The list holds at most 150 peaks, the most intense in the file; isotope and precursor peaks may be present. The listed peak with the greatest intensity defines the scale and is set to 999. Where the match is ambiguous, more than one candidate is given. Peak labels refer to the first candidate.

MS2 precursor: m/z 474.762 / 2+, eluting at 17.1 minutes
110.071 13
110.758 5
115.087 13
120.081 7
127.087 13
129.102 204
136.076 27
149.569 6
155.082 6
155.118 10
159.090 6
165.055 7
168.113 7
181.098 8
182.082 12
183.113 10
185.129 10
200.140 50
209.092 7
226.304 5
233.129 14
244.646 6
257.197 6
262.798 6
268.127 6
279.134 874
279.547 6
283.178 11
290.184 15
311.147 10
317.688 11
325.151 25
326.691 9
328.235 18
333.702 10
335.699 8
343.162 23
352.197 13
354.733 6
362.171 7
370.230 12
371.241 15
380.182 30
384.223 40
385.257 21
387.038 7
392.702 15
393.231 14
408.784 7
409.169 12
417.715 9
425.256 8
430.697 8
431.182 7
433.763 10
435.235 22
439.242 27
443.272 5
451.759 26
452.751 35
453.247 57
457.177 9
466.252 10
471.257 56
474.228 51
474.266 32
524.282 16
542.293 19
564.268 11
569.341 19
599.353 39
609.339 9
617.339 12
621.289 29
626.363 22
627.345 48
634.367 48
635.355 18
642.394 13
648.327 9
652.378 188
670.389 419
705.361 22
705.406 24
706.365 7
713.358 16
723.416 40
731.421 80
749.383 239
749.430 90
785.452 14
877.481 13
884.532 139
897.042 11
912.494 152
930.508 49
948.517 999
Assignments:
- 127.087: internal-GP-CO
- 136.076: imm(Y)
- 155.082: internal-GP
- 182.082: y(1)
- 183.113: b(2)-NH3
- 200.140: b(2)
- 257.197: internal-KK
- 279.134: y(2)
- 283.178: internal-KGP
- 326.691: b(7)-H2O++
- 328.235: b(3)
- 335.699: b(7)++
- 343.162: internal-GPST
- 362.171: y(3)-H2O
- 380.182: y(3)
- 384.223: b(8)++
- 385.257: b(4)
- 439.242: y(8)++
- 466.252: prec-NH3++
- 564.268: y(5)
- 569.341: b(6)
- 621.289: y(6)
- 642.394: a(7)
- 652.378: b(7)-H2O
- 670.389: b(7)
- 749.383: y(7)
- 749.430: b(8)-H2O
- 877.481: y(8)
- 948.517: prec
Interpretation: AKKGPSTPY
Conf.: 99%
Mods: none; Molecular formula: C43H69N11O13; Share of listed intensity explained: 66%; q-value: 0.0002; Protein's organism: Homo sapiens; Neutral mass: 947.509 Da

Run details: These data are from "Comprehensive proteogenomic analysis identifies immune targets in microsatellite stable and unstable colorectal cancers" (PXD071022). The material is from Homo sapiens. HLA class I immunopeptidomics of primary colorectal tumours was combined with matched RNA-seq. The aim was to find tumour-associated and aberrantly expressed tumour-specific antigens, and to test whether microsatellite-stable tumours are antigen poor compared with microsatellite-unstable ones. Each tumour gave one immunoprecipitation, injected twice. Conditions of this sample: material: primary tumor tissue (colon); clinical group: colorectal adenocarcinoma; extract: HLA class I peptides (W6/32 immunoprecipitation). Measurement was carried out with no protease digestion. MS instrument: Orbitrap Ascend.